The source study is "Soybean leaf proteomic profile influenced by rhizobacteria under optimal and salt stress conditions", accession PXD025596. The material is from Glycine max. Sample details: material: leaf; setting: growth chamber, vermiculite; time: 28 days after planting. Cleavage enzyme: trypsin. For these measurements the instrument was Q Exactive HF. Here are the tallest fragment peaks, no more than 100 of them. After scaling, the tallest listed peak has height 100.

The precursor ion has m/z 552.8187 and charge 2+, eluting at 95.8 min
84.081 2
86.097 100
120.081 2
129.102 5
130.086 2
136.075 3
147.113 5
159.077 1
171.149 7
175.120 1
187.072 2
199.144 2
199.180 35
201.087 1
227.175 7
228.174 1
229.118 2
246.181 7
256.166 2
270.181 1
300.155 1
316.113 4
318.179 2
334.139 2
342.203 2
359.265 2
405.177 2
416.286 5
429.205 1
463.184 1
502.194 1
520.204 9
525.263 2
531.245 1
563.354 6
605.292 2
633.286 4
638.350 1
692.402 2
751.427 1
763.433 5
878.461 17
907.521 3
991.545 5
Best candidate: ILDAEFGIVK
Match probability: 99%
Mods: none
Chemical formula: C52H85N11O15
Calculated monoisotopic mass: 1103.6227 Da
Precursor error: +0.2 ppm
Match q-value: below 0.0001
Neutral mass: 1103.623 Da
Residues the ladder does not order: none
Explained peaks: imm(L/I) at 86.097 | a2+ at 199.180 | y8+ at 878.461 | b2+ at 227.175 | y2+ at 246.181 | y5+ at 563.354 | y1+ at 147.113 | y7+ at 763.433 | y4+ at 416.286 | y9+ at 991.545 | y1-H2O+ at 129.102 | internal DAE at 316.113 | imm(F) at 120.081 | internal FGI at 318.179 | internal LD at 229.118 | y1-NH3+ at 130.086 | y6+ at 692.402 | internal EFG at 334.139 | y3+ at 359.265 | b3+ at 342.203 | internal DA at 187.072 | imm(K-NH3) at 84.081 | internal AEFG at 405.177 | internal GIV at 270.181 | internal AE at 201.087 | internal DA-CO at 159.077 | internal DAEF at 463.184 | internal LDA at 300.155